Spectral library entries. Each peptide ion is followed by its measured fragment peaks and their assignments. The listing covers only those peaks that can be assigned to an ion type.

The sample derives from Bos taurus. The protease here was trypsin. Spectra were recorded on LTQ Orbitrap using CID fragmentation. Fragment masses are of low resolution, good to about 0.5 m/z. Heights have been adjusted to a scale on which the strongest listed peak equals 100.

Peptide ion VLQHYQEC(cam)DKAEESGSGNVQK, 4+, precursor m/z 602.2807
316.92 24 (y6 2+), 449.86 13 (b7 2+), 488.42 18 (y4), 544.45 55 (y11-H2O 2+ or b13 3+), 573.55 56 (b14 3+), 632.33 37 (y6), 671.36 28 (y7-H2O), 675.07 13 (y13 2+), 687.19 14 (b11 2+), 689.41 34 (y7),
732.37 44 (y19 3+), 745.97 25 (y14-H2O 2+), 751.77 57 (b12 2+), 752.49 20 (b6-NH3), 776.58 18 (y8), 816.22 100 (b13 2+), 859.52 31 (b14 2+), 888.34 74 (b15 2+ or y9-NH3), 931.51 15 (b16 2+), 1008.23 33 (b18-H2O 2+)
Confidence: high

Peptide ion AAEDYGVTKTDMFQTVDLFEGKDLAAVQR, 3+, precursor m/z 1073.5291
479.63 10 (y9 2+), 544.39 10 (y5), 617.44 9 (y11 2+), 657.45 62 (y6), 658.57 20 (y6 M+1), 674.29 11 (y12 2+), 690.35 9 (y18 3+), 706.49 13 (b7), 772.58 42 (y7), 773.60 18 (y7 M+1),
838.62 10 (y22 3+), 890.55 8 (y24 3+), 900.70 15 (y8), 901.80 10 (y8 M+1), 957.68 72 (y9), 958.59 33 (y9 M+1), 983.55 21 (y26 3+), 1142.53 17 (y20 2+), 1233.80 67 (y11), 1234.95 29 (y11 M+1),
1257.48 100 (y22 2+), 1282.01 32 (b23 2+), 1335.60 34 (y24 2+), 1346.96 31 (y12), 1373.99 9 (b25 2+), 1417.21 27 (y25 2+), 1461.85 55 (y13), 1462.98 24 (y13 M+1), 1560.91 9 (y14), 1872.91 16 (b17),
1873.96 8 (b17 M+1)
Confidence: high

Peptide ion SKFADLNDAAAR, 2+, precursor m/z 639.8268
216.16 9 (b2), 246.27 3 (y2), 317.23 2 (y3), 345.23 8 (b3-H2O), 363.28 12 (b3), 388.37 32 (y4), 389.37 2 (y4 M+1), 416.21 2 (b4-H2O), 434.34 9 (b4), 503.32 11 (y5),
531.39 4 (b5-H2O), 549.31 13 (b5), 550.26 2 (b5 M+1), 596.40 6 (y11 2+), 600.37 6 (y6-NH3), 601.48 2 (y6-NH3 M+1), 662.44 2 (b6), 712.45 2 (y7-H2O), 730.52 54 (y7), 731.52 7 (y7 M+1),
845.55 43 (y8), 846.60 3 (y8 M+1), 891.49 12 (b8), 916.45 63 (y9), 917.54 6 (y9 M+1), 1033.58 2 (b10), 1063.58 100 (y10), 1064.61 13 (y10 M+1)
Confidence: high